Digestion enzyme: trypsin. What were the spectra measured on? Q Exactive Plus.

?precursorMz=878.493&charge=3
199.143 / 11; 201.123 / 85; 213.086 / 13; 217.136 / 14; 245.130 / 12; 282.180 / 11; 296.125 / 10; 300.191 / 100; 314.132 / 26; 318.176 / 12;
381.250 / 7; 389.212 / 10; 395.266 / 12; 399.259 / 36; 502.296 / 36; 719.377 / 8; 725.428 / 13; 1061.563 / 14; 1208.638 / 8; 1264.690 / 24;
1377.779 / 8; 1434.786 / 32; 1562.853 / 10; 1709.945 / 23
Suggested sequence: SLVVLPDTVFQGLGNLHELVLAGNK 99%
Modifications: none
Bonds covered: 10 of 24
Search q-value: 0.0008
Neutral mass: 2632.457 Da
Cleavage: one end was not made by the enzyme
Matched peaks: 199.14: int(VV), 201.12: b2, 213.09: int(PD), 282.18: b3-18, 296.13: int(PDT-18), 300.19: b3, 314.13: int(PDT), 318.18: y3, 381.25: b4-18, 389.21: y4, 399.26: b4, 502.30: y5, 1061.56: y20^2+, 1264.69: y12, 1377.78: y13, 1562.85: y15